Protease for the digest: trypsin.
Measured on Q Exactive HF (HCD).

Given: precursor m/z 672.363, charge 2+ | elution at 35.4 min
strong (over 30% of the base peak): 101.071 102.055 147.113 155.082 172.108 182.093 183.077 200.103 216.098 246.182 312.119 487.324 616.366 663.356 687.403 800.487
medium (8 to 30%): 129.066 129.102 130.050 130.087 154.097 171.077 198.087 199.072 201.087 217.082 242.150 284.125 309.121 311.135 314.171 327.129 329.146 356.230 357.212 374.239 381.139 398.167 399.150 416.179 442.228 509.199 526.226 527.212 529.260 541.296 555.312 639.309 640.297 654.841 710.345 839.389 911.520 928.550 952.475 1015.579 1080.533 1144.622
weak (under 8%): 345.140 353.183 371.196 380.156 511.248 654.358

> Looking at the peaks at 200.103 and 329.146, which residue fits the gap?
The gap comes to 129.043. The residue that fits is glutamate (E), residue mass 129.043.

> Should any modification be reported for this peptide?
No, there is none to report.

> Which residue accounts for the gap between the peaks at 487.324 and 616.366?
The distance between the peaks is 129.042, which fits the residue mass of glutamate (E), 129.043.

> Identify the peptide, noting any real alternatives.
QAESQIAELQVK
ID confidence: secure

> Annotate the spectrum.
101.071: a1
102.055: immonium E
129.102: y1-18
130.087: y1-17
147.113: y1
172.108: a2
182.093: b2-18
183.077: b2-17
198.087: internal SQ-18
199.072: internal ES-18
200.103: b2
201.087: internal AE
216.098: internal SQ
217.082: internal ES
242.150: internal QI
246.182: y2
311.135: b3-18
312.119: b3-17
314.171: internal IAE
327.129: internal ESQ-18
329.146: b3
345.140: internal ESQ
356.230: y3-18
357.212: y3-17
374.239: y3
398.167: b4-18
399.150: b4-17
416.179: b4
442.228: internal QIAE
487.324: y4
526.226: b5-18
527.212: b5-17
616.366: y5
639.309: b6-18
640.297: b6-17
663.356: prec-18^2
687.403: y6
710.345: b7-18
800.487: y7
839.389: b8-18
911.520: y8-17
928.550: y8
952.475: b9-18
1015.579: y9
1080.533: b10-18
1144.622: y10

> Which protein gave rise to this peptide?
Myosin heavy chain, non-muscle (zip, Q99323), residues 1340 to 1351; it is shared, with other genes numbering 1.